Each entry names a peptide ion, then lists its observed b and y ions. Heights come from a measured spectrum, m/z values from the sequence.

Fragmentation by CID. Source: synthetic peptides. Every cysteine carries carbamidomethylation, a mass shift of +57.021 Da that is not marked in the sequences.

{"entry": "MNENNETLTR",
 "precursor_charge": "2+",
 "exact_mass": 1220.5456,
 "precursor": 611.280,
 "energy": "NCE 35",
 "peaks": [
  {"mz": 246.091, "intensity": 7, "label": "b2"},
  {"mz": 276.167, "intensity": 2, "label": "y2"},
  {"mz": 375.133, "intensity": 6, "label": "b3"},
  {"mz": 389.251, "intensity": 4, "label": "y3"},
  {"mz": 488.738, "intensity": 4, "label": "y8^2"},
  {"mz": 489.176, "intensity": 4, "label": "b4"},
  {"mz": 490.298, "intensity": 11, "label": "y4"},
  {"mz": 545.760, "intensity": 15, "label": "y9^2"},
  {"mz": 603.219, "intensity": 100, "label": "b5"},
  {"mz": 619.341, "intensity": 5, "label": "y5"},
  {"mz": 732.262, "intensity": 5, "label": "b6"},
  {"mz": 733.384, "intensity": 9, "label": "y6"},
  {"mz": 833.309, "intensity": 2, "label": "b7"},
  {"mz": 847.427, "intensity": 15, "label": "y7"},
  {"mz": 976.469, "intensity": 21, "label": "y8"},
  {"mz": 1090.512, "intensity": 4, "label": "y9"}
]}

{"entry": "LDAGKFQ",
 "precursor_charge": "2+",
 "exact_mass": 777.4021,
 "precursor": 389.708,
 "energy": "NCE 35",
 "peaks": [
  {"mz": 147.076, "intensity": 3, "label": "y1"},
  {"mz": 229.118, "intensity": 60, "label": "b2"},
  {"mz": 275.653, "intensity": 2, "label": "y5^2"},
  {"mz": 294.145, "intensity": 3, "label": "y2"},
  {"mz": 300.155, "intensity": 10, "label": "b3"},
  {"mz": 422.240, "intensity": 3, "label": "y3"},
  {"mz": 479.261, "intensity": 21, "label": "y4"},
  {"mz": 485.272, "intensity": 2, "label": "b5"},
  {"mz": 550.298, "intensity": 100, "label": "y5"},
  {"mz": 632.340, "intensity": 2, "label": "b6"},
  {"mz": 665.325, "intensity": 17, "label": "y6"}
]}

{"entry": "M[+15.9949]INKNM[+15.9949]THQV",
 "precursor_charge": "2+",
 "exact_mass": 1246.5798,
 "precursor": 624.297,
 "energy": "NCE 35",
 "peaks": [
  {"mz": 246.145, "intensity": 9, "label": "y2"},
  {"mz": 261.127, "intensity": 7, "label": "b2"},
  {"mz": 375.170, "intensity": 13, "label": "b3"},
  {"mz": 383.204, "intensity": 12, "label": "y3"},
  {"mz": 484.251, "intensity": 14, "label": "y4"},
  {"mz": 494.237, "intensity": 27, "label": "y8^2"},
  {"mz": 501.728, "intensity": 41, "label": "b8^2"},
  {"mz": 503.265, "intensity": 5, "label": "b4"},
  {"mz": 565.758, "intensity": 100, "label": "b9^2"},
  {"mz": 617.308, "intensity": 2, "label": "b5"},
  {"mz": 631.287, "intensity": 1, "label": "y5"},
  {"mz": 745.330, "intensity": 22, "label": "y6"},
  {"mz": 764.343, "intensity": 3, "label": "b6"},
  {"mz": 865.391, "intensity": 13, "label": "b7"},
  {"mz": 873.425, "intensity": 13, "label": "y7"},
  {"mz": 987.468, "intensity": 22, "label": "y8"},
  {"mz": 1002.450, "intensity": 35, "label": "b8"}
]}

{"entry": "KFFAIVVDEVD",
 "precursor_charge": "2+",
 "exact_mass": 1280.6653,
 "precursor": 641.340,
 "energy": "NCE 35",
 "peaks": [
  {"mz": 233.113, "intensity": 8, "label": "y2"},
  {"mz": 362.156, "intensity": 2, "label": "y3"},
  {"mz": 423.239, "intensity": 5, "label": "b3"},
  {"mz": 460.766, "intensity": 3, "label": "b8^2"},
  {"mz": 477.183, "intensity": 18, "label": "y4"},
  {"mz": 494.276, "intensity": 11, "label": "b4"},
  {"mz": 525.287, "intensity": 31, "label": "b9^2"},
  {"mz": 574.821, "intensity": 56, "label": "b10^2"},
  {"mz": 576.251, "intensity": 33, "label": "y5"},
  {"mz": 607.360, "intensity": 100, "label": "b5"},
  {"mz": 675.320, "intensity": 67, "label": "y6"},
  {"mz": 706.429, "intensity": 37, "label": "b6"},
  {"mz": 788.404, "intensity": 6, "label": "y7"},
  {"mz": 805.497, "intensity": 53, "label": "b7"},
  {"mz": 859.441, "intensity": 4, "label": "y8"},
  {"mz": 920.524, "intensity": 6, "label": "b8"},
  {"mz": 1006.509, "intensity": 1, "label": "y9"},
  {"mz": 1049.567, "intensity": 44, "label": "b9"},
  {"mz": 1148.635, "intensity": 3, "label": "b10"}
]}

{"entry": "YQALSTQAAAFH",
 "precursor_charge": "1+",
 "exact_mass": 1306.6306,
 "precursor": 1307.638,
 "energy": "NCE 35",
 "peaks": [
  {"mz": 374.182, "intensity": 2, "label": "y3"},
  {"mz": 445.219, "intensity": 11, "label": "y4"},
  {"mz": 476.250, "intensity": 6, "label": "b4"},
  {"mz": 516.257, "intensity": 23, "label": "y5"},
  {"mz": 563.282, "intensity": 1, "label": "b5"},
  {"mz": 644.315, "intensity": 16, "label": "y6"},
  {"mz": 664.330, "intensity": 7, "label": "b6"},
  {"mz": 745.363, "intensity": 27, "label": "y7"},
  {"mz": 792.389, "intensity": 11, "label": "b7"},
  {"mz": 832.395, "intensity": 53, "label": "y8"},
  {"mz": 863.426, "intensity": 24, "label": "b8"},
  {"mz": 934.463, "intensity": 41, "label": "b9"},
  {"mz": 945.479, "intensity": 29, "label": "y9"},
  {"mz": 1005.500, "intensity": 72, "label": "b10"},
  {"mz": 1016.516, "intensity": 59, "label": "y10"},
  {"mz": 1144.575, "intensity": 3, "label": "y11"},
  {"mz": 1152.568, "intensity": 100, "label": "b11"}
]}

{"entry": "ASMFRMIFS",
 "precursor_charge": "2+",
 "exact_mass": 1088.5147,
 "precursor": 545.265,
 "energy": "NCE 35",
 "peaks": [
  {"mz": 253.118, "intensity": 36, "label": "y2"},
  {"mz": 327.176, "intensity": 2, "label": "y5^2"},
  {"mz": 366.202, "intensity": 2, "label": "y3"},
  {"mz": 419.209, "intensity": 6, "label": "b7^2"},
  {"mz": 466.230, "intensity": 11, "label": "y7^2"},
  {"mz": 492.743, "intensity": 100, "label": "b8^2"},
  {"mz": 497.243, "intensity": 3, "label": "y4"},
  {"mz": 509.746, "intensity": 2, "label": "y8^2"},
  {"mz": 593.286, "intensity": 4, "label": "b5"},
  {"mz": 653.344, "intensity": 6, "label": "y5"},
  {"mz": 724.327, "intensity": 6, "label": "b6"},
  {"mz": 800.412, "intensity": 10, "label": "y6"},
  {"mz": 837.411, "intensity": 90, "label": "b7"},
  {"mz": 931.453, "intensity": 4, "label": "y7"},
  {"mz": 984.479, "intensity": 11, "label": "b8"}
]}

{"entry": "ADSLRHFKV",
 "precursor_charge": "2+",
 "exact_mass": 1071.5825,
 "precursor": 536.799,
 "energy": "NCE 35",
 "peaks": [
  {"mz": 187.071, "intensity": 2, "label": "b2"},
  {"mz": 246.181, "intensity": 5, "label": "y2"},
  {"mz": 393.250, "intensity": 4, "label": "y3"},
  {"mz": 400.250, "intensity": 5, "label": "y6^2"},
  {"mz": 414.212, "intensity": 4, "label": "b7^2"},
  {"mz": 443.767, "intensity": 45, "label": "y7^2"},
  {"mz": 478.259, "intensity": 100, "label": "b8^2"},
  {"mz": 501.280, "intensity": 3, "label": "y8^2"},
  {"mz": 530.309, "intensity": 1, "label": "y4"},
  {"mz": 543.289, "intensity": 3, "label": "b5"},
  {"mz": 680.347, "intensity": 12, "label": "b6"},
  {"mz": 686.410, "intensity": 2, "label": "y5"},
  {"mz": 799.494, "intensity": 2, "label": "y6"},
  {"mz": 827.416, "intensity": 21, "label": "b7"}
]}

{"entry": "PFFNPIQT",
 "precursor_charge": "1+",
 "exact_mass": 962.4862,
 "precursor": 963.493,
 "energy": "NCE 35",
 "peaks": [
  {"mz": 392.197, "intensity": 4, "label": "b3"},
  {"mz": 458.261, "intensity": 28, "label": "y4"},
  {"mz": 506.240, "intensity": 43, "label": "b4"},
  {"mz": 572.304, "intensity": 12, "label": "y5"},
  {"mz": 603.293, "intensity": 9, "label": "b5"},
  {"mz": 716.377, "intensity": 27, "label": "b6"},
  {"mz": 719.372, "intensity": 4, "label": "y6"},
  {"mz": 844.435, "intensity": 100, "label": "b7"}
]}

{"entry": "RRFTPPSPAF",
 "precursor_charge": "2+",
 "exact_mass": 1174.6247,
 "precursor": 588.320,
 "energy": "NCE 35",
 "peaks": [
  {"mz": 166.086, "intensity": 1, "label": "y1"},
  {"mz": 237.123, "intensity": 6, "label": "y2"},
  {"mz": 313.210, "intensity": 9, "label": "b2"},
  {"mz": 334.176, "intensity": 36, "label": "y3"},
  {"mz": 378.219, "intensity": 8, "label": "b6^2"},
  {"mz": 421.208, "intensity": 4, "label": "y4"},
  {"mz": 421.735, "intensity": 30, "label": "b7^2"},
  {"mz": 460.278, "intensity": 6, "label": "b3"},
  {"mz": 470.262, "intensity": 12, "label": "b8^2"},
  {"mz": 505.780, "intensity": 56, "label": "b9^2"},
  {"mz": 510.269, "intensity": 7, "label": "y9^2"},
  {"mz": 518.261, "intensity": 11, "label": "y5"},
  {"mz": 561.326, "intensity": 10, "label": "b4"},
  {"mz": 615.314, "intensity": 100, "label": "y6"},
  {"mz": 716.361, "intensity": 7, "label": "y7"},
  {"mz": 755.431, "intensity": 2, "label": "b6"},
  {"mz": 842.463, "intensity": 4, "label": "b7"},
  {"mz": 863.430, "intensity": 3, "label": "y8"},
  {"mz": 1010.553, "intensity": 2, "label": "b9"},
  {"mz": 1019.531, "intensity": 4, "label": "y9"}
]}

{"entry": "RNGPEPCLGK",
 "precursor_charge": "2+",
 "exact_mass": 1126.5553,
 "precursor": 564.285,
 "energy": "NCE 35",
 "peaks": [
  {"mz": 204.134, "intensity": 11, "label": "y2"},
  {"mz": 271.151, "intensity": 3, "label": "b2"},
  {"mz": 317.218, "intensity": 11, "label": "y3"},
  {"mz": 328.173, "intensity": 3, "label": "b3"},
  {"mz": 352.176, "intensity": 2, "label": "y6^2"},
  {"mz": 406.179, "intensity": 3, "label": "b7^2"},
  {"mz": 425.226, "intensity": 6, "label": "b4"},
  {"mz": 462.721, "intensity": 5, "label": "b8^2"},
  {"mz": 477.249, "intensity": 5, "label": "y4"},
  {"mz": 486.234, "intensity": 2, "label": "y9^2"},
  {"mz": 491.232, "intensity": 6, "label": "b9^2"},
  {"mz": 554.268, "intensity": 100, "label": "b5"},
  {"mz": 574.302, "intensity": 39, "label": "y5"},
  {"mz": 651.321, "intensity": 3, "label": "b6"},
  {"mz": 703.344, "intensity": 2, "label": "y6"},
  {"mz": 800.397, "intensity": 1, "label": "y7"},
  {"mz": 811.352, "intensity": 18, "label": "b7"},
  {"mz": 857.419, "intensity": 6, "label": "y8"},
  {"mz": 924.436, "intensity": 29, "label": "b8"},
  {"mz": 971.461, "intensity": 4, "label": "y9"},
  {"mz": 981.457, "intensity": 19, "label": "b9"}
]}